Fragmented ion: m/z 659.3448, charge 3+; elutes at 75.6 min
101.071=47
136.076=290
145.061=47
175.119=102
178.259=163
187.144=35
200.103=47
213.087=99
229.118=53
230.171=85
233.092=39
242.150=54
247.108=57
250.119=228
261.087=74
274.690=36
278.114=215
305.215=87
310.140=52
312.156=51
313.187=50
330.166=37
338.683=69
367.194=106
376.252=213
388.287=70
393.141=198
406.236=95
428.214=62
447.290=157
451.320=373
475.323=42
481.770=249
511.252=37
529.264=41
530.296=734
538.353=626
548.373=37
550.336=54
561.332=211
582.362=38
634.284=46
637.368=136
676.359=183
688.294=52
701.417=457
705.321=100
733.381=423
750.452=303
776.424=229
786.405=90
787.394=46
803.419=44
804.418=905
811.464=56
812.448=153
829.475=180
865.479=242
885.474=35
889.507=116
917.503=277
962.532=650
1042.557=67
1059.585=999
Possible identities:
1) NYDIGAALDTIQYSK[TMTpro], 90%
Formula: C82[13C]7H139N19[15N]2O29
Theoretical neutral mass: 1975.0223 Da
Matched intensity: 32%
Bonds covered: 8 of 14
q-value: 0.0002
Protein: Sequestosome-1 (Sqstm1, Q64337)
Position in protein: 423-437
What each peak is:
101.071  imm(Q)
136.076  imm(Y)
200.103  int. GAA
242.150  int. IGA
250.119  a2+
261.087  b2-NH3+
278.114  b2+
305.215  tag ion
312.156  int. LDT-H2O
313.187  int. IGAA
330.166  int. LDT
393.141  b3+
406.236  y4-H2O++
451.320  y1+
538.353  y2+
634.284  b6+
688.294  b7-NH3+
701.417  y3+
705.321  b7+
811.464  y4-H2O+
812.448  y4-NH3+
829.475  y4+

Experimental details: The sample is from Mus musculus. Conditions of this sample: material: heart. Protease: trypsin. These are HCD spectra acquired on Orbitrap Fusion Lumos.